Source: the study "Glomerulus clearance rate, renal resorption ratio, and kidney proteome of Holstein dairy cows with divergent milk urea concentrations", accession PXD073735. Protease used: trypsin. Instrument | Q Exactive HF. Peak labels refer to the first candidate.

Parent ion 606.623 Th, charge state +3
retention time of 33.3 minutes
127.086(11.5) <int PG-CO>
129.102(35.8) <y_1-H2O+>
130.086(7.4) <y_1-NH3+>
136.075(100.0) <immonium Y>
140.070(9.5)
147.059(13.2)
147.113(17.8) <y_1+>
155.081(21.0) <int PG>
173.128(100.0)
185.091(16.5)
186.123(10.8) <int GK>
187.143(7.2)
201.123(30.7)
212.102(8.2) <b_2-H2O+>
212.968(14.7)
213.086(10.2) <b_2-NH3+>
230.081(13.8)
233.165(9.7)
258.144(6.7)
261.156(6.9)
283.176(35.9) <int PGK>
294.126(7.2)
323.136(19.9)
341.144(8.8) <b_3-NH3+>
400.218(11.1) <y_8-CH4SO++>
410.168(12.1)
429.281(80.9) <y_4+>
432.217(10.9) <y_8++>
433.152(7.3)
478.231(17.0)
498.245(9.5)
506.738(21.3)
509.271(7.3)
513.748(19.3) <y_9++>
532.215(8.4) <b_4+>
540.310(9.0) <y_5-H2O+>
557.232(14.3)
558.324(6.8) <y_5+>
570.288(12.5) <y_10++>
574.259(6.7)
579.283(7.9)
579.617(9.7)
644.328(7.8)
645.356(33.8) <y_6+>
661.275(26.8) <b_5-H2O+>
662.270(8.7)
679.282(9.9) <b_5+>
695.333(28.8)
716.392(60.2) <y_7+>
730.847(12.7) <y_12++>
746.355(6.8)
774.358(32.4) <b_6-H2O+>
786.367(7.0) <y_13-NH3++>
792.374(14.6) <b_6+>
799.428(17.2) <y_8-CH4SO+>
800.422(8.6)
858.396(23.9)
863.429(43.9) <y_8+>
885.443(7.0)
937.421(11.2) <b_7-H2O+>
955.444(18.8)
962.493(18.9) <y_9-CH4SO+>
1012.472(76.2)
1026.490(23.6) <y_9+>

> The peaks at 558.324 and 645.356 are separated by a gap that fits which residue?
The interval measures 87.032 and matches serine (S), residue mass 87.032.

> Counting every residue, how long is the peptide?
It has 15 residues.

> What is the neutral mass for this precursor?
Evaluating 3 × (m/z − 1.00728) gives 1816.847 Da.

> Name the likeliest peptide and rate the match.
QTQC(pam)FLYM(ox)ASEPGKK
Reliability: 0.99
Alternatives: n/a

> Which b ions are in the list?
b4, b5 and b6.